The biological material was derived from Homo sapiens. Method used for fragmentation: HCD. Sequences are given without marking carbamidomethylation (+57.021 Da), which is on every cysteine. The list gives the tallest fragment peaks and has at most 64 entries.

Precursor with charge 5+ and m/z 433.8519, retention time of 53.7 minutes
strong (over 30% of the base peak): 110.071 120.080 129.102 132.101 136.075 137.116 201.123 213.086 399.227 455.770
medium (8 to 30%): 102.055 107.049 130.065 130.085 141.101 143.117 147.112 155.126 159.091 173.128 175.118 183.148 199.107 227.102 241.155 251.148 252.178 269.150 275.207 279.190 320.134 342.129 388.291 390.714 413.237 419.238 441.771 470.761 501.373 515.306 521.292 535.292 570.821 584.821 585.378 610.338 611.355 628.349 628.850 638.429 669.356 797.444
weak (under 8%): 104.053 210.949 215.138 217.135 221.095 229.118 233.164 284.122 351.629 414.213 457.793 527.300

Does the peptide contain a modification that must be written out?
Modifications to report: none.

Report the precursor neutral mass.
The m/z less the proton mass (1.00728), all multiplied by 5, is 2164.223 Da.

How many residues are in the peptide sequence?
A total of 19 residues.

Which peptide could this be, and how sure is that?
1. KSKGLAPDLPEDLYHLIKK (very strong, 99%)

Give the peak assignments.
imm. E 102.055 | imm. H 110.071 | y1-18 129.102 | y1-17 130.085 | imm. Y 136.075 | y1 147.112 | b2-17 199.107 | y2 275.207 | internal APD 284.122 | internal PED 342.129 | y3 388.291 | b8-17^2+ 390.714 | b8^2+ 399.227 | internal LYH 414.213 | y10^3+ 419.238 | b9^2+ 455.770 | y7^2+ 457.793 | y4 501.373 | y8^2+ 515.306 | y9-18^2+ 570.821 | y10^2+ 628.349 | y10^2+ 13C 628.850 | y5 638.429 | b8 797.444

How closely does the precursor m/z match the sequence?
The calculated m/z equals 433.8524; accordingly, the error equals -1.1 ppm.

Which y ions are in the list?
y1, y2, y3, y4, y5, y7, y8 and y10.

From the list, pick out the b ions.
b8 and b9.

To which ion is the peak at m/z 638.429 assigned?
The ion observed at m/z 638.429 is y5. It represents the last 5 residues (HLIKK), charge 1+.